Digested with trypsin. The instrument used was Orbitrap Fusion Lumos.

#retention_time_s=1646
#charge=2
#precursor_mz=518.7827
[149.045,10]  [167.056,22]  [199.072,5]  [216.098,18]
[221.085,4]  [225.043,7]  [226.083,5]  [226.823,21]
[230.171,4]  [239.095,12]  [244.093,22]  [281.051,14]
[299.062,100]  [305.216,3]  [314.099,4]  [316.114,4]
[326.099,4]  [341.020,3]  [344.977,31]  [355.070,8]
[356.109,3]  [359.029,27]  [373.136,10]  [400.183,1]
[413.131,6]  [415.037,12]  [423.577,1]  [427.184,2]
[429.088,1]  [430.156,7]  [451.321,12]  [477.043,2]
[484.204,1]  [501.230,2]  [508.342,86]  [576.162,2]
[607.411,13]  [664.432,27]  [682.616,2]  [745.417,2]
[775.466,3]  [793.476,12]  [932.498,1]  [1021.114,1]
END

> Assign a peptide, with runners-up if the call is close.
NEEGVGK(tmtpro)
Reliability: 99%

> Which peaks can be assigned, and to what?
216.098 [a2], 226.083 [b2-H2O], 244.093 [b2], 305.216 [whole tag], 316.114 [internal EEG], 356.109 [b3-NH3], 373.136 [b3], 413.131 [b4-NH3], 430.156 [b4], 451.321 [y1], 508.342 [y2], 607.411 [y3], 664.432 [y4], 775.466 [y5-H2O], 793.476 [y5]

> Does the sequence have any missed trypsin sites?
Zero.

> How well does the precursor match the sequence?
Calc. m/z 518.7833, error -1.2 ppm.

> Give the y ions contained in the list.
y1, y2, y3, y4 and y5.